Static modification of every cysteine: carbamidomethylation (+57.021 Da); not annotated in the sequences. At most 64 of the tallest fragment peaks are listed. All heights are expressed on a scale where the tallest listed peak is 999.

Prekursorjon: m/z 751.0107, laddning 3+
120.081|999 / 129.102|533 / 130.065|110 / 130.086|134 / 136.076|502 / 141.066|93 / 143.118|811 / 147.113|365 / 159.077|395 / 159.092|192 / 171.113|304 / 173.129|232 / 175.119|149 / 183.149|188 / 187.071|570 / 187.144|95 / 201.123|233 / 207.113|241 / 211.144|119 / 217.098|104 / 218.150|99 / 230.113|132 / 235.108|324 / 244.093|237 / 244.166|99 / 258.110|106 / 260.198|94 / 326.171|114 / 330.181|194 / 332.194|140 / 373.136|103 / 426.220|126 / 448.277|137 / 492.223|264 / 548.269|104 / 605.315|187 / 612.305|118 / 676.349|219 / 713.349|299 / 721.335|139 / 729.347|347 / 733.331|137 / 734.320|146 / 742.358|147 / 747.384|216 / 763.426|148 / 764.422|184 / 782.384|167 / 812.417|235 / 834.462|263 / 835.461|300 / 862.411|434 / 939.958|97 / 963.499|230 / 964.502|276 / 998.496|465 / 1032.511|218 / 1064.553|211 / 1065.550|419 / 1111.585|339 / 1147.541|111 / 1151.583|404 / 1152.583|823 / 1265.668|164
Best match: DAGEFGYDN[Deamidated]GIIWVTWHNR
Reliability: very likely, 85%
Elemental formula: C103H139N27O31
Calculated mass: 2250.0130 Da
Backbone bonds with an ion: 10 of 18
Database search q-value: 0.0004
Neutral mass: 2250.010 Da
Stretches of unproven order: D1-A2, F5-I11, H17-N18
Peak assignments:
mz,ion
120.081,Imm-F
136.076,Imm-Y
159.077,a2+
159.092,Imm-W
175.119,y1+
187.071,b2+
244.093,b3+
258.110,internal-AGE
373.136,b4+
426.220,y3+
612.305,y4+
713.349,y5+
812.417,y6+
939.958,y15++
998.496,y7+
1111.585,y8+

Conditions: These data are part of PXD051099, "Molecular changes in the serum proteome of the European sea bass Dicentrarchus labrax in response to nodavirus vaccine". Sample from Dicentrarchus labrax. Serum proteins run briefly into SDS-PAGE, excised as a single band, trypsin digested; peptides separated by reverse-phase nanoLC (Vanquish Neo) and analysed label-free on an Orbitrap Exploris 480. Sample conditions: material: blood serum. Digest: trypsin. For these measurements the instrument was Orbitrap Exploris 480.